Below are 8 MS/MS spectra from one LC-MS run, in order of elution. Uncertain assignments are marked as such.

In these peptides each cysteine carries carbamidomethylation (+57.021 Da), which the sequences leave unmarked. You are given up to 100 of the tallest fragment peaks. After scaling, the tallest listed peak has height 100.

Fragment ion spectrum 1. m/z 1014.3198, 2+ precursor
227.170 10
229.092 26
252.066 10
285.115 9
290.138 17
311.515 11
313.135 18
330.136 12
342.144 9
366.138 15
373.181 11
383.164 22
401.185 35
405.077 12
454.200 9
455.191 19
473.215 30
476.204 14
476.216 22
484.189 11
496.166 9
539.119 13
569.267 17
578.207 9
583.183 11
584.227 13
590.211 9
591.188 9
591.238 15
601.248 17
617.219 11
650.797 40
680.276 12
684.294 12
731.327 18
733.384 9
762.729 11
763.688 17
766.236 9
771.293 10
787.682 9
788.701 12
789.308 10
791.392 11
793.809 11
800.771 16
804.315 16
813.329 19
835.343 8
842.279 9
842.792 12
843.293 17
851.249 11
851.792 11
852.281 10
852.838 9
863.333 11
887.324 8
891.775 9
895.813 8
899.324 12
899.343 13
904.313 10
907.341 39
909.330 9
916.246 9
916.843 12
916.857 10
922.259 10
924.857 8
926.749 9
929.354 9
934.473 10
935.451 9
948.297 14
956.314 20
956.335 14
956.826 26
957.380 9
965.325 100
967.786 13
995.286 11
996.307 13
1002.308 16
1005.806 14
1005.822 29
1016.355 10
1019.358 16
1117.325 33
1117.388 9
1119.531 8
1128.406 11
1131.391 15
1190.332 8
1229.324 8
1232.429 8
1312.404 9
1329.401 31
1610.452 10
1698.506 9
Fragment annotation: y4 at 476.216, y5 at 591.238, y8 at 1002.308, y9 at 1117.325, y14 at 1698.506, b2 at 229.092, b3 at 330.136, b4 at 401.185, b6 at 601.248, y7-H3PO4 at 789.308, y8-H3PO4 at 904.313, y9-H3PO4 at 1019.358, y10-NH3 at 1229.324, y11-H3PO4 at 1329.401, y13-NH3 at 1610.452, y14-H3PO4++ at 800.771, y15-NH3++ at 891.775, y16-H2O++ at 948.297, b4-H2O at 383.164, b5-H2O at 454.200, b5-NH3 at 455.191, b6-NH3 at 584.227, b7-H3PO4 at 684.294, b8-H3PO4 at 813.329, a4 at 373.181, prec-H3PO4++ at 965.325, prec-NH3++ at 1005.806
Ranked matches:
  NNTAAET[Phospho]EDDES[Phospho]DGEDR | almost certain
Elemental formula: C69H108N22O45P2
Error: -3.1 ppm
Matched intensity: 36%
Cleavages seen: 8 of 16

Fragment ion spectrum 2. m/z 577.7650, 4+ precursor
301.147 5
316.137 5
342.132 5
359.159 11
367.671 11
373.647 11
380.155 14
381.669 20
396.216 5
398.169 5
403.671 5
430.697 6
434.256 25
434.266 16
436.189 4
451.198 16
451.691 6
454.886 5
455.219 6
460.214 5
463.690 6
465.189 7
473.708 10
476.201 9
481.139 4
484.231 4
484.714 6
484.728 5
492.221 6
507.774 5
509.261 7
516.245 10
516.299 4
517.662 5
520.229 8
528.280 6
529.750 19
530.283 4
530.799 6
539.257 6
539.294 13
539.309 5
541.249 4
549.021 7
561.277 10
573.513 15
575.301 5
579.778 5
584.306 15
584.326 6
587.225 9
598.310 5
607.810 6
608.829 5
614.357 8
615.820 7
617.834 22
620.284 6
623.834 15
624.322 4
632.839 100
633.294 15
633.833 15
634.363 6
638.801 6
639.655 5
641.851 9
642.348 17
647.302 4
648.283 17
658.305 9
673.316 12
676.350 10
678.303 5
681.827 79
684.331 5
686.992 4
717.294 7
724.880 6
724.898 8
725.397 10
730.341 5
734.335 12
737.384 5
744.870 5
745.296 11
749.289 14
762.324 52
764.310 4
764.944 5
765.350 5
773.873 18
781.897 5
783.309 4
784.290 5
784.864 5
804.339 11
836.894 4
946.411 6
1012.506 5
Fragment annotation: y6 at 614.357, y8++ at 434.266, y10++ at 561.277, y12++ at 633.294, y13++ at 681.827, y13+++ at 454.886, y15++ at 773.873, y15+++ at 516.245, b5 at 520.229, b6 at 648.283, b7 at 762.324, b7++ at 381.669, b9 at 946.411, b9++ at 473.708, b9+++ at 316.137, y12-H3PO4++ at 584.306, y13-H3PO4++ at 632.839, y13-NH3++ at 673.316, y14-H3PO4++ at 676.350, y15-H3PO4++ at 724.880, y15-NH3++ at 765.350, y16-H3PO4++ at 781.897, b7-NH3 at 745.296, b9-NH3++ at 465.189, a6 at 620.284, a7 at 734.335, prec-NH3++++ at 573.513, y13+++ isotope at 455.219
Ranked matches:
  GTHHSQNPSPGSSS[Phospho]PRPSVVGR | more likely than not
  GTHHSQNPSPGSS[Phospho]SPRPSVVGR | less likely
Too few site-determining ions to place the modification firmly.

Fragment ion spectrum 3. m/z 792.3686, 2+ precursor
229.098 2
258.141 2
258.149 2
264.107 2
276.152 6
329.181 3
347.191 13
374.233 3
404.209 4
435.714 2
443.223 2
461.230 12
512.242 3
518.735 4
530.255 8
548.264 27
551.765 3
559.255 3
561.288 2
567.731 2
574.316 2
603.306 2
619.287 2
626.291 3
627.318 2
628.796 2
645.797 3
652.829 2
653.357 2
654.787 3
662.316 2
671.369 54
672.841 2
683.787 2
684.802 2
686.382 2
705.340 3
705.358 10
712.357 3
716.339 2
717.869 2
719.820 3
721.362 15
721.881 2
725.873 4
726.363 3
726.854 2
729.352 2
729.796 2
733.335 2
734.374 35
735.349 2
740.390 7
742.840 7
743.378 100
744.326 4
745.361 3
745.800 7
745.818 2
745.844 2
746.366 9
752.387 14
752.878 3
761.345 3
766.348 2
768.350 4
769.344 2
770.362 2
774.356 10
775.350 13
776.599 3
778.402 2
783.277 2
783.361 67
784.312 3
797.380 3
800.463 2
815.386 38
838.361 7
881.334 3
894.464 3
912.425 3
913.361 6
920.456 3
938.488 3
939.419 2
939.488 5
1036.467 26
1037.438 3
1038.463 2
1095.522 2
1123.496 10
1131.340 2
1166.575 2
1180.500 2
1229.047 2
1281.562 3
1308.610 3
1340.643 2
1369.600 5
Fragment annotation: y2 at 276.152, y3 at 347.191, y5 at 574.316, y6 at 671.369, y7 at 838.361, y8 at 939.419, y9 at 1036.467, y9++ at 518.735, y11 at 1180.500, y12 at 1281.562, y13++ at 684.802, b4 at 404.209, b5 at 461.230, b6 at 548.264, b8 at 746.366, b9 at 913.361, b11 at 1123.496, b13++ at 654.787, y2-H2O at 258.141, y3-H2O at 329.181, y6-H2O at 653.357, y7-H3PO4 at 740.390, y9-H3PO4 at 938.488, b5-H2O at 443.223, b6-H2O at 530.255, b9-H3PO4 at 815.386, b10-H3PO4 at 912.425, prec-H3PO4++ at 743.378, prec-H2O++ at 783.361
Ranked matches:
  KSSTGSPTS[Phospho]PLNAEK | almost certain
Elemental formula: C62H107N18O28P
Error: -0.8 ppm
Matched intensity: 61%
Cleavages seen: 12 of 14

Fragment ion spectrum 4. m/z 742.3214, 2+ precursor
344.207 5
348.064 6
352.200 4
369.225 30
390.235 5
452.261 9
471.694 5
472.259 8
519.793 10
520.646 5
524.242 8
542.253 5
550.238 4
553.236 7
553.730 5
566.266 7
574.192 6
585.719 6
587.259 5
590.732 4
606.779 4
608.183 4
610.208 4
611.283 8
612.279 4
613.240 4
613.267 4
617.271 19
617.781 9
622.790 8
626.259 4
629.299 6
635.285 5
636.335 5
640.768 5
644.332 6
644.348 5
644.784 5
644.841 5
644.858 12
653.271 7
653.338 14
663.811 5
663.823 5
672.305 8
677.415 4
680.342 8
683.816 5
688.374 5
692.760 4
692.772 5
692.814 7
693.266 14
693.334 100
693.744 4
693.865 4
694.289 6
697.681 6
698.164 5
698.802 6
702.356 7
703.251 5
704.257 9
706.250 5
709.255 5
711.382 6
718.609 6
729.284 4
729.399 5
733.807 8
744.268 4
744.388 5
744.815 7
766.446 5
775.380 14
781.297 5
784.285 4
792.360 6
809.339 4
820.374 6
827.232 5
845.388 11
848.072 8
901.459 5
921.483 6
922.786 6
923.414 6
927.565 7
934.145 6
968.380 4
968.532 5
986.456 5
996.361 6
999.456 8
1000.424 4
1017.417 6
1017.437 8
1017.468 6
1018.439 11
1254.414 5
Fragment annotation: y3 at 369.225, y4 at 550.238, y6 at 775.380, y7++ at 471.694, y9++ at 617.271, y10++ at 698.802, b4 at 542.253, b5 at 709.255, y3-NH3 at 352.200, y4-H3PO4 at 452.261, y6-H3PO4 at 677.415, b4-H2O at 524.242, b5-H3PO4 at 611.283, b8-H3PO4 at 1017.437, prec-H3PO4++ at 693.334, prec-NH3++ at 733.807
Ranked matches:
  SYKYS[Phospho]PKT[Phospho]PPR | almost certain
Elemental formula: C61H96N16O23P2
Error: -1.8 ppm
Matched intensity: 32%
Cleavages seen: 6 of 10

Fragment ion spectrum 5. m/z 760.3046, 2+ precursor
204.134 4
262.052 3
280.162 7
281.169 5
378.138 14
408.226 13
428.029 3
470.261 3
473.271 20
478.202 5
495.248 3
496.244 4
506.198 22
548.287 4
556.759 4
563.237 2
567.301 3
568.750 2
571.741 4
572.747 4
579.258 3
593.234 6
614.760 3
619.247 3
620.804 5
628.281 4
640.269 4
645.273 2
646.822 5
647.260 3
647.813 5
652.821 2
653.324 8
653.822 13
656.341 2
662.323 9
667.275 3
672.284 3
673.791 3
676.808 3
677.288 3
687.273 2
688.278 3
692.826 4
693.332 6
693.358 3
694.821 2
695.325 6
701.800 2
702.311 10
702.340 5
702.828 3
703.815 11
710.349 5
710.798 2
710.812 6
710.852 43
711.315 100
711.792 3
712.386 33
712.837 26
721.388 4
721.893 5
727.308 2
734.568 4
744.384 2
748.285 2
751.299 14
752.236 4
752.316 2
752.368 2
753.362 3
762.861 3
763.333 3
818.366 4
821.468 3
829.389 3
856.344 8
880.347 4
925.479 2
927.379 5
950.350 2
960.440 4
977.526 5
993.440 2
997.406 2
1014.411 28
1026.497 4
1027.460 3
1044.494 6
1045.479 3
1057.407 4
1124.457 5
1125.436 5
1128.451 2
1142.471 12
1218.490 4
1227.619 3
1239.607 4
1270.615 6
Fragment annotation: y2 at 204.134, y5 at 473.271, y6 at 640.269, y7 at 727.308, y8 at 856.344, y9 at 927.379, y10 at 1014.411, y11 at 1142.471, y11++ at 571.741, y12++ at 628.281, y13++ at 676.808, b3 at 378.138, b4 at 506.198, b5 at 593.234, b8 at 880.347, y11-H3PO4 at 1044.494, y11-H2O at 1124.457, y11-NH3 at 1125.436, b3-H3PO4 at 280.162, b4-H3PO4 at 408.226, a4 at 478.202, prec-H3PO4++ at 711.315, prec-H2O++ at 751.299
Ranked matches:
  S[Phospho]PLQSAESS[Phospho]PTAGK | almost certain
Elemental formula: C56H96N16O29P2
Error: -3.8 ppm
Matched intensity: 43%
Cleavages seen: 10 of 13

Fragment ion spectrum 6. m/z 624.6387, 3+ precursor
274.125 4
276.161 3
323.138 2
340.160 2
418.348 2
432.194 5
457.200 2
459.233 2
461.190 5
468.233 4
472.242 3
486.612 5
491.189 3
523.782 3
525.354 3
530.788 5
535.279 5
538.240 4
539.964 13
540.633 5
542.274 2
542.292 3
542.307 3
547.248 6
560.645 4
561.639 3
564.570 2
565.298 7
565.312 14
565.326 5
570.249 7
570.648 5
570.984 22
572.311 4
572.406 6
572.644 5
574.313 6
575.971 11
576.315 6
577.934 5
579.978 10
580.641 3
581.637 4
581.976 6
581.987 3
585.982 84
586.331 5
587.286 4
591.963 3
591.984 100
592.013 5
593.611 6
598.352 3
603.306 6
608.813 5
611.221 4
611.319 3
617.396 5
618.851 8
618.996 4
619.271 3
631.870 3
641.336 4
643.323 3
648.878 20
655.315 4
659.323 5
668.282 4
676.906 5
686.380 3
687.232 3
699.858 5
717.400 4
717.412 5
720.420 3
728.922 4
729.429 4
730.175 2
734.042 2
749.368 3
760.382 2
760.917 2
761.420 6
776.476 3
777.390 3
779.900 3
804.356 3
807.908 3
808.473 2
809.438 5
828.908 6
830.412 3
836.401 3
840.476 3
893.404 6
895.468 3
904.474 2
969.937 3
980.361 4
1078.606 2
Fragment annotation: y10++ at 598.352, y11++ at 648.878, y12++ at 717.412, y13++ at 760.917, y14++ at 809.438, y14+++ at 539.964, y13-CH4SO++ at 728.922, b9-H3PO4++ at 468.233, prec-H3PO4+++ at 591.984, y13-CH4SO++ isotope at 729.429
Ranked matches:
  SS[Phospho]PSHTISRPIPM[Oxidation]PIR | about even
  S[Phospho]SPSHTISRPIPM[Oxidation]PIR | less likely
Too few site-determining ions to place the modification firmly.

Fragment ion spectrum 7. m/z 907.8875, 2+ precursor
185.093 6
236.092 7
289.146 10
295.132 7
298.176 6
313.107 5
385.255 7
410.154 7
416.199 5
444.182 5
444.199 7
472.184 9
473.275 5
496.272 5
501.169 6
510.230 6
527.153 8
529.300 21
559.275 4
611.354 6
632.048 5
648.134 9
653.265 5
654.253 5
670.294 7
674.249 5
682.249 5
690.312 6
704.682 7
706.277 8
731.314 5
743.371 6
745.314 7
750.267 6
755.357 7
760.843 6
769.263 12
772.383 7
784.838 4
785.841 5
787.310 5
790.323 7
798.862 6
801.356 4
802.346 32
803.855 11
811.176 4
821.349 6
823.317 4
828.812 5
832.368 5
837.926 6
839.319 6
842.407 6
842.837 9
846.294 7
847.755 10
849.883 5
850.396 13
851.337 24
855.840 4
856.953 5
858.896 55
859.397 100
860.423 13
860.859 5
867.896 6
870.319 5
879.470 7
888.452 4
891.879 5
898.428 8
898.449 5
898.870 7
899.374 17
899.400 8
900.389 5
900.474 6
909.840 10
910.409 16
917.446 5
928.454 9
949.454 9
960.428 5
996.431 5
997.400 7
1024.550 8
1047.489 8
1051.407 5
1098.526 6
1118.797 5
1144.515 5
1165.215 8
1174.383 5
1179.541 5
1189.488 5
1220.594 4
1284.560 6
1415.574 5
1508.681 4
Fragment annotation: y3 at 385.255, y5 at 529.300, y7 at 772.383, y10 at 1047.489, y16++ at 851.337, b3 at 298.176, y7-NH3 at 755.357, y8-NH3 at 842.407, y9-H2O at 898.428, y16-H3PO4++ at 802.346, y16-NH3++ at 842.837, b7-H3PO4 at 670.294, b7-H2O at 750.267, b8-H3PO4 at 801.356, prec-H3PO4++ at 858.896, prec-H2O++ at 898.870, prec-NH3++ at 899.374, prec-H3PO4++ isotope at 859.397
Ranked matches:
  LPSS[Phospho]SSEMGSQDGSPLR | less likely
  LPSSS[Phospho]SEMGSQDGSPLR | less likely
  LPSSSS[Phospho]EMGSQDGSPLR | less likely
Too few site-determining ions to place the modification firmly.

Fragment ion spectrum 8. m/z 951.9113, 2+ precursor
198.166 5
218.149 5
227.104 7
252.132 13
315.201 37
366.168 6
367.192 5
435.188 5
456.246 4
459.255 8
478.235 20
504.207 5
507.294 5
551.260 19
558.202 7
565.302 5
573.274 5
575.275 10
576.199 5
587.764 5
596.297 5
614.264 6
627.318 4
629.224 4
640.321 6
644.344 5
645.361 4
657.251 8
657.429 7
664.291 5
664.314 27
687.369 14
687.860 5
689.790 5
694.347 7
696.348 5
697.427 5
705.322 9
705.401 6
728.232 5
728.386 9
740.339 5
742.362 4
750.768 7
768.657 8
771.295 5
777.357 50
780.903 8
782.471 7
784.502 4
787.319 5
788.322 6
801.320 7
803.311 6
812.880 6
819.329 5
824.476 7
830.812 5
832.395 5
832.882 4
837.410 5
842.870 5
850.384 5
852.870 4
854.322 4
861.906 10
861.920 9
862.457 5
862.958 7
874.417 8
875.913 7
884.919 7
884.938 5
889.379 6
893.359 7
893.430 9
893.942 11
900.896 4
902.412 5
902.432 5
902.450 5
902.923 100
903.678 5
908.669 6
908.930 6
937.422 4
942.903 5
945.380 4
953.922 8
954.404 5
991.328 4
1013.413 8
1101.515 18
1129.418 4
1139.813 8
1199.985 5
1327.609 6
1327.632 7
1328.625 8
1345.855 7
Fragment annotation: y2 at 218.149, y3 at 315.201, y10 at 1101.515, y10++ at 551.260, y12 at 1327.609, y12++ at 664.314, y14++ at 777.357, y15++ at 812.880, b5 at 576.199, b3-H3PO4 at 252.132, b5-H3PO4 at 478.235, b5-H2O at 558.202, b6-H3PO4 at 575.275, prec-H3PO4++ at 902.923, prec-H2O++ at 942.903
Ranked matches:
  T[Phospho]PAPEPEPCEASELPAK | highly likely
Elemental formula: C78H124N19O32PS
Error: -2.0 ppm
Matched intensity: 39%
Cleavages seen: 6 of 16

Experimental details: Material from Homo sapiens was analysed. Enzymatic digestion was performed using trypsin. Instrument | autoflex.